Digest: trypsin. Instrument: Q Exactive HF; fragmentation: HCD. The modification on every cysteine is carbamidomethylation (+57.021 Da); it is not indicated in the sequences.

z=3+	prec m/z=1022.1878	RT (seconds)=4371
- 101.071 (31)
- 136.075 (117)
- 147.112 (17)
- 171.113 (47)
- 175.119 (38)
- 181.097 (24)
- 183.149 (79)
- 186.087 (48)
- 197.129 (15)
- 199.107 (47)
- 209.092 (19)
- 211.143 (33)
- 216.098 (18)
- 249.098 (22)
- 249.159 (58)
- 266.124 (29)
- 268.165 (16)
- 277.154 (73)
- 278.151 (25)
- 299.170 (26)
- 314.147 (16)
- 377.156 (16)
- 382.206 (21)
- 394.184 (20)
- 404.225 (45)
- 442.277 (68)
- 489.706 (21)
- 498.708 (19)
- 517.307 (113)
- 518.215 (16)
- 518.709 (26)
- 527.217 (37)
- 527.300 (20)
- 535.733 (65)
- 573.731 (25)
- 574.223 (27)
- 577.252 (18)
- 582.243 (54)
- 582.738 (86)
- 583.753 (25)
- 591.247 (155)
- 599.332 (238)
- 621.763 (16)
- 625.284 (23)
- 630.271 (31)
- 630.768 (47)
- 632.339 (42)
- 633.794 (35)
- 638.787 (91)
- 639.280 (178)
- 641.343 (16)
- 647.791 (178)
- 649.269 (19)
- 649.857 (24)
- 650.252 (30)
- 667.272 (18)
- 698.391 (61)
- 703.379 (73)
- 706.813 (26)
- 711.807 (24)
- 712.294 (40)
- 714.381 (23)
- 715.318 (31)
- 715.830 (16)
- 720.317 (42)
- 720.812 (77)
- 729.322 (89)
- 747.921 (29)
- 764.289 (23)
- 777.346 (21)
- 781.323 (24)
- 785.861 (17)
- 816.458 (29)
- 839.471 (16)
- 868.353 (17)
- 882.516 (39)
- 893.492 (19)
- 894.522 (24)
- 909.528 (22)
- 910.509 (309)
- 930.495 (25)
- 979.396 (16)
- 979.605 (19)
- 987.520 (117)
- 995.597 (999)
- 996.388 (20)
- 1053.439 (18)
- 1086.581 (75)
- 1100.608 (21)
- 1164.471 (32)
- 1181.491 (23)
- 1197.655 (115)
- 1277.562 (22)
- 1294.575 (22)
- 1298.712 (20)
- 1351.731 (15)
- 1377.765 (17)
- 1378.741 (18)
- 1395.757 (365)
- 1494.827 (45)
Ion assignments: y(1)+ +R at 175.119, y(3)+ +TQ at 404.225, y(4)+ +I at 517.307, y(5)+ +D at 632.339, y(6)+ +A at 703.379, y(7)+ +L at 816.458, y(8)+ +N at 930.495, y(9)+ +G at 987.520, y(10)+ +I at 1100.608, y(11)+ +P at 1197.655, y(11)++ at 599.332, y(12)+ +T at 1298.712, y(12)++ at 649.857, y(13)+ +P at 1395.757, y(13)++ at 698.391, y(14)+ +V at 1494.827, y(14)++ at 747.921, b(2)+ +QH at 266.124, b(3)+ +Q at 394.184, b(6)+ +SAD at 667.272, b(7)+ +N at 781.323, b(8)+ +S at 868.353, b(9)++ +Q at 498.708, b(10)+ +G at 1053.439, b(10)++ at 527.217, b(11)+ +Q at 1181.491, b(11)++ at 591.247, b(12)+ +L at 1294.575, b(12)++ at 647.791, b(13)++ +Y at 729.322, b(14)++ +I at 785.861, y(12)-NH3++ at 641.343, y(13)-H2O+ at 1377.765, y(13)-NH3+ at 1378.741, b(2)-NH3+ at 249.098, b(3)-NH3+ at 377.156, b(6)-H2O+ at 649.269, b(6)-NH3+ at 650.252, b(7)-NH3+ at 764.289, b(9)-NH3+ at 979.396, b(9)-H2O++ at 489.706, b(10)-H2O++ at 518.215, b(10)-NH3++ at 518.709, b(11)-NH3+ at 1164.471, b(11)-H2O++ at 582.243, b(11)-NH3++ at 582.738, b(12)-NH3+ at 1277.562, b(12)-H2O++ at 638.787, b(12)-NH3++ at 639.280, b(13)-H2O++ at 720.317, b(13)-NH3++ at 720.812, b(14)-NH3++ at 777.346, a(1)+ at 101.071, int IG at 171.113, int PT-H2O at 181.097, int PI-CO at 183.149, int QG at 186.087, int VP at 197.129, int PT at 199.107, int PI at 211.143, int QS at 216.098, int LY-CO at 249.159, int PIG at 268.165, int LY at 277.154, int GQL at 299.170, int QGQ at 314.147, int PIGN at 382.206, imm(Y) at 136.075
Best candidate: QHQSADNSQGQLYIVPTPIGNLADITQR
Certainty: very high
Lower-ranked matches: none found
Chemical formula: C131H210N40O45
Error: +1.4 ppm
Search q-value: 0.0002
Precursor neutral mass: 3063.542 Da
Residues whose order the peaks leave open: Q1-H2, S4-D6, T26-Q27